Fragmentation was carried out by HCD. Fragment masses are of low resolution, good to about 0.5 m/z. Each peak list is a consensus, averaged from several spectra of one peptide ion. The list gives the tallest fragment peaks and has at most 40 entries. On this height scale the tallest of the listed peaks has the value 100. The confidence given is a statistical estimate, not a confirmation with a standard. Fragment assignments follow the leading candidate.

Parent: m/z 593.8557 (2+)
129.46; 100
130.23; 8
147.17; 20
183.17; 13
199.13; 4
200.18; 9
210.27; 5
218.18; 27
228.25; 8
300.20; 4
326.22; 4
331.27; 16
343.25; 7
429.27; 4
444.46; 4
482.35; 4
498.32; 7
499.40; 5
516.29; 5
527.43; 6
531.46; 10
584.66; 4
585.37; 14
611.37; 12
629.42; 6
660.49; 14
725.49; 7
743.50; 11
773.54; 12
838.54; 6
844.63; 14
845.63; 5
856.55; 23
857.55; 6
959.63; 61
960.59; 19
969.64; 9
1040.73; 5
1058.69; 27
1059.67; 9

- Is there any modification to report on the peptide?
  None to report.

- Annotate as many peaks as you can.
  y9: 959.63
y10: 1058.69
y2: 218.18
b8: 856.55
y1: 147.17
y9 isotope: 960.59
y3: 331.27
y8: 844.63
y6: 660.49
y7: 773.54
b7: 743.50
y5: 531.46
b9: 969.64
y10 isotope: 1059.67
y2-H2O or a2: 200.18
b2: 228.25
b3: 343.25
b7-H2O: 725.49
b8-H2O: 838.54
b8 isotope: 857.55
b5: 527.43
y8 isotope: 845.63
b2-H2O: 210.27
y4: 444.46
b3-NH3: 326.22

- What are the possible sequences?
  KVDAIESIIAK (confidence 99%)

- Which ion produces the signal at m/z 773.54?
  That's y7 at m/z 773.54, in other words the last 7 residues (IESIIAK), charge 1+.

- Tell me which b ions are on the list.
  b2, b3, b5, b7, b8 and b9.

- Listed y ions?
  y1, y2, y3, y4, y5, y6, y7, y8, y9 and y10.